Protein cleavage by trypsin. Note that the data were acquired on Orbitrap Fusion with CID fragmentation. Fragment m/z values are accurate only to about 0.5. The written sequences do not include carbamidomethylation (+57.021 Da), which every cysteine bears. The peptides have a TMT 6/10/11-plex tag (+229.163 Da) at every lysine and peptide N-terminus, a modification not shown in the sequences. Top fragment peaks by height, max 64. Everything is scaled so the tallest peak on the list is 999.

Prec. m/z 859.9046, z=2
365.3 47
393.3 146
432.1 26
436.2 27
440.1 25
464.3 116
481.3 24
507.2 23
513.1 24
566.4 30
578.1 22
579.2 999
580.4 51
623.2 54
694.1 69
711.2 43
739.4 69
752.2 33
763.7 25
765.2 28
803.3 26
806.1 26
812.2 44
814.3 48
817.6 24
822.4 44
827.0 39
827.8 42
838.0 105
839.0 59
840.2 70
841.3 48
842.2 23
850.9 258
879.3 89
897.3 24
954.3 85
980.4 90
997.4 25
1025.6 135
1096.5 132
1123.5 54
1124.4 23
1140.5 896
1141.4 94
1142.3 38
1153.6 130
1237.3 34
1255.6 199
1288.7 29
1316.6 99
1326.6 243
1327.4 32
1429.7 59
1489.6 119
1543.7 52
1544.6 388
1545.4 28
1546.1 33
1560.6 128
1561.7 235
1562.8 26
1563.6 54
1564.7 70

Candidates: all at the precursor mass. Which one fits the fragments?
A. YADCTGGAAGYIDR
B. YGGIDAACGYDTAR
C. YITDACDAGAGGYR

Choice A (YADCTGGAAGYIDR). Tally of matched b and y ions: 24 for A, 6 for B and 5 for C.

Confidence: confident
Fragment matches: a1 365.3, b1 393.3, a2 436.2, b2 464.3, y4 566.4, b3 579.2, b3 isotope 580.4, y5 623.2, b4 739.4, a5 812.2, b5 840.2, b5 isotope 841.3, precursor-H2O++ 850.9, y9 or b6-H2O 879.3, b6 897.3, b7 954.3, y10 980.4, a8 997.4, b8 1025.6, b9 1096.5, y11-NH3 1123.5, y11-NH3 isotope 1124.4, y11 1140.5, y11 isotope 1141.4, b10 1153.6, y12 1255.6, b11 1316.6, y13 1326.6, y13 isotope 1327.4, b12 1429.7, b13 1544.6, b13 isotope 1545.4